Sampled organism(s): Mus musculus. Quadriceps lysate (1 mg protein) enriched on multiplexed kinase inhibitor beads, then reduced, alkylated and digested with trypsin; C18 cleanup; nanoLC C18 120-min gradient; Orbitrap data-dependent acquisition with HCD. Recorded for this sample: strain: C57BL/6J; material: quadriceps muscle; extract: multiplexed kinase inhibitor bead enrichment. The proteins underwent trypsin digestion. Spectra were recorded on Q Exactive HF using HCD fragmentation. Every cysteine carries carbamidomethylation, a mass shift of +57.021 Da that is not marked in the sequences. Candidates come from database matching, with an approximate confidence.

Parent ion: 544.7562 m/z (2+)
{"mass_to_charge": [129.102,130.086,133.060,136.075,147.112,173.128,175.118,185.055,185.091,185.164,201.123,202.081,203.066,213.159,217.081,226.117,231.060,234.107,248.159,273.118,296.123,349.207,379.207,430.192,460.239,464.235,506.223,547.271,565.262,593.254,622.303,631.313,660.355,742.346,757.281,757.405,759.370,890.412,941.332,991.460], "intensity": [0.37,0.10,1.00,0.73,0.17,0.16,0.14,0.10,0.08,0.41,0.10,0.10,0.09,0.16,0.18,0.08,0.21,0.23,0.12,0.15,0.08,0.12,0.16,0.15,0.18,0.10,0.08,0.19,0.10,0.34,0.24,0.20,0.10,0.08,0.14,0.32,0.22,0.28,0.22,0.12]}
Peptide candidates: {"DDTPLSPSEK": "99%"}
Modifications: none; Elemental formula: C45H73N11O20; Calculated mass: 1087.5033 Da; Precursor error: -5.0 ppm; Intensity explained: 23%; Bond coverage: 6 of 9
Fragment annotation: 129.102 y1-H2O, 130.086 y1-NH3, 147.112 y1, 203.066 a2, 231.060 b2, 379.207 y7²⁺, 460.239 y4, 547.271 y5, 660.355 y6, 757.405 y7